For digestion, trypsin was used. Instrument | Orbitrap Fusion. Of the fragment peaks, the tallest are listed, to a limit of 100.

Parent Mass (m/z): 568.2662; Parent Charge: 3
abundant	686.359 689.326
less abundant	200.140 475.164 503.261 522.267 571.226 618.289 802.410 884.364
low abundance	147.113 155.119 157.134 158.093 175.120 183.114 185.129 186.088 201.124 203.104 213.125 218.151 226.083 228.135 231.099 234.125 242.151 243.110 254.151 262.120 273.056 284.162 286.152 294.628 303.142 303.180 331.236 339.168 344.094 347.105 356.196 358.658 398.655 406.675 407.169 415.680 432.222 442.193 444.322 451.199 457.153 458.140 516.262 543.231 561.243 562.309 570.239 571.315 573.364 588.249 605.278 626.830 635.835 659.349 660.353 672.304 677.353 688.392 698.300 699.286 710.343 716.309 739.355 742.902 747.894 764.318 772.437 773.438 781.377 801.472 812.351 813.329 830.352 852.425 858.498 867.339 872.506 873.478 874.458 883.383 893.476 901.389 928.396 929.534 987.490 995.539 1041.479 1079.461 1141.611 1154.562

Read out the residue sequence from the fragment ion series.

In neutral form, the 3+ precursor at m/z 568.2662 has a mass of 1701.777 Da.

From a start of water plus a proton (19.018), the y ions read from the C-terminal end:
y1 175.120: +156.102 = R
y2 303.180: +128.060 = Q
y3 432.222: +129.042 = E
y4 503.261: +71.039 = A
y5 618.289: +115.028 = D
y6 689.326: +71.037 = A
y7 802.410: +113.084 = L/I
y9 987.490: +185.080 = tentatively A + N, or G + Q, order unknown
The gap from the last y ion to the whole peptide (MH+) is 715.29, which corresponds to unidentified residues

With a proton (1.007) as the starting point, the b ladder from the N-terminus reads:
b? 475.164: +474.157 = unidentified residues
b? 588.249: +113.085 = L/I
b? 716.309: +128.060 = Q
b? 830.352: +114.043 = N
b? 901.389: +71.037 = A

That gives <gap 474.157>LQNALADAEQR; these steps do not settle the rest. Leu and Ile weigh the same, so both are written L.

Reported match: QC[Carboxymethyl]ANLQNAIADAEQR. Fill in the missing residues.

474.157 = QC[Carboxymethyl]AN (calculated 474.153)
Whole peptide: calculated 1701.774 Da, measured 1701.777.

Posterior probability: 99%
Assignments:
157.134 → AI-CO internal
158.093 → y1-NH3
175.120 → y1
185.129 → AI internal
186.088 → AN internal
200.140 → NL-CO internal
228.135 → NL internal
242.151 → LQ internal
243.110 → QN internal
273.056 → b2-NH3
286.152 → y2-NH3
303.180 → y2
344.094 → b3-NH3
347.105 → C[Carboxymethyl]AN internal
356.196 → NLQ internal
432.222 → y3
457.153 → b4-H2O
458.140 → b4-NH3
475.164 → b4
503.261 → y4
570.239 → b5-H2O
571.226 → b5-NH3
588.249 → b5
618.289 → y5
672.304 → y6-NH3
689.326 → y6
698.300 → b6-H2O
699.286 → b6-NH3
716.309 → b6
802.410 → y7
813.329 → b7-NH3
830.352 → b7
883.383 → b8-H2O
884.364 → b8-NH3
901.389 → b8
987.490 → y9